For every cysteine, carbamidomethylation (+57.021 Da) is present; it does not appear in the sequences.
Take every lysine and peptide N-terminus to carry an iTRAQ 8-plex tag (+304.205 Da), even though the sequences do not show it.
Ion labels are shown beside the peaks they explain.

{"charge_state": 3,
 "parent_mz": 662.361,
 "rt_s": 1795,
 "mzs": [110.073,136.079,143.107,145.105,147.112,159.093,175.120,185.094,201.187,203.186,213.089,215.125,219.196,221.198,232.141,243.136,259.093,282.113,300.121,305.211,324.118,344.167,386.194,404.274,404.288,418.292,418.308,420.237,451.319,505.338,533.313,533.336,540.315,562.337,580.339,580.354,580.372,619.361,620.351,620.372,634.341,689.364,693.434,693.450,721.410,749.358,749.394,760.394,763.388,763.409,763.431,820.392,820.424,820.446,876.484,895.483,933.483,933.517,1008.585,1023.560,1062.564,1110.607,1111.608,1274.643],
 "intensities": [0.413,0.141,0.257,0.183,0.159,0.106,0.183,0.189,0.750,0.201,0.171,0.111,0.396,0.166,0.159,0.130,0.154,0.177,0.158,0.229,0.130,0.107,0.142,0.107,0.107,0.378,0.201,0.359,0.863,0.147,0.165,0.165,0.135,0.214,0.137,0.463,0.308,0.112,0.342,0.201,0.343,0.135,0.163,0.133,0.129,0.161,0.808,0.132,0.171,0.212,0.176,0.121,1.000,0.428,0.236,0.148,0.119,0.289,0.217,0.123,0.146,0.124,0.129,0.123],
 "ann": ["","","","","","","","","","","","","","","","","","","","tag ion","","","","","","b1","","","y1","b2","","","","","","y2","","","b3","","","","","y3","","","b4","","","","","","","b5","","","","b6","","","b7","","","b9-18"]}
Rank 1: LSDEAIEETLEK
Reliability: confident, 99%
Mods: only the fixed ones; Matched intensity: 29%; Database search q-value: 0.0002

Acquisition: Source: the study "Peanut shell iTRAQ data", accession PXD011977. organism=Arachis hypogaea. The sample: run type: fraction series; material: shell; extract: high-pH reversed-phase peptide fraction; itraq channels: mixed treatment conditions. The protease here was trypsin. Mass spectrometer used: TripleTOF 5600.